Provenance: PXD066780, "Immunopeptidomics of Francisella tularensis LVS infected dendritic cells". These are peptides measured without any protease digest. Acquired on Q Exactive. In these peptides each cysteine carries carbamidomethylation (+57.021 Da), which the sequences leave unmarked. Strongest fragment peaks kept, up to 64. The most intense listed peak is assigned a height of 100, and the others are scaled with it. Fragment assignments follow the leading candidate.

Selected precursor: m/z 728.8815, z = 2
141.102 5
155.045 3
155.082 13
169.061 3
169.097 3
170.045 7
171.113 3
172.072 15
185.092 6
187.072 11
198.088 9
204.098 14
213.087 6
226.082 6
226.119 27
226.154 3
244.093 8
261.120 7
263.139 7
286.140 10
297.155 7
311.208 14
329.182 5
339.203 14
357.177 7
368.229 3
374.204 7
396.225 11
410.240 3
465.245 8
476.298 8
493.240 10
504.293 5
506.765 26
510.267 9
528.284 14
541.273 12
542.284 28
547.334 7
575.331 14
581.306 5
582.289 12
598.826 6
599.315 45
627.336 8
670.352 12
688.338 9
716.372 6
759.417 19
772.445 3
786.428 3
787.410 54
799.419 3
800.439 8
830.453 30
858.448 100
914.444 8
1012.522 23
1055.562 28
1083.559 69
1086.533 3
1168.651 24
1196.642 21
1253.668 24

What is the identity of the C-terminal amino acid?
Alanine, symbol A.

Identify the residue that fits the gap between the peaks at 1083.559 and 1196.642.
gap=113.083; residue=leucine or isoleucine (L/I); residue mass=113.084

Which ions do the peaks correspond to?
y2 204.098, y3 261.120, y4 374.204, y7 599.315, y8 670.352, b2 169.097, b5 541.273, b6 688.338, b7 787.410, b8 858.448, b10 1012.522, b10²⁺ 506.765, b11 1083.559, b11²⁺ 542.284, b12 1196.642, b12²⁺ 598.826, b13 1253.668, b13²⁺ 627.336, y2-NH3 187.072, y3-NH3 244.093, y4-NH3 357.177, y7-NH3 582.289, y11-NH3 1055.562, y11-NH3²⁺ 528.284, a2 141.102, a7 759.417, a8 830.453, a12 1168.651, internal PG 155.082, internal VA 171.113, internal GN 172.072, internal PD-CO 185.092, internal PD 213.087, internal APG 226.119, internal APGA 297.155, internal PGAL 339.203, internal PGALG 396.225, internal TRFV 504.293, internal PGALGN 510.267, internal PDTRFV 716.372

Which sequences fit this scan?
APDTRFVAPGALGNA
How sure: 99%

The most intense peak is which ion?
Identity of m/z 858.448: b8 - the first 8 residues (APDTRFVA), charge 1+.

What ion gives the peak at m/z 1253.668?
The peak at m/z 1253.668 is the ion b13, which here means the first 13 residues (APDTRFVAPGALG), charge 1+.

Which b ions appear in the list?
b2, b5, b6, b7, b8, b10, b11, b12 and b13.

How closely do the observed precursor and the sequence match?
Theoretical m/z = 728.8808, thus error = +1.0 ppm.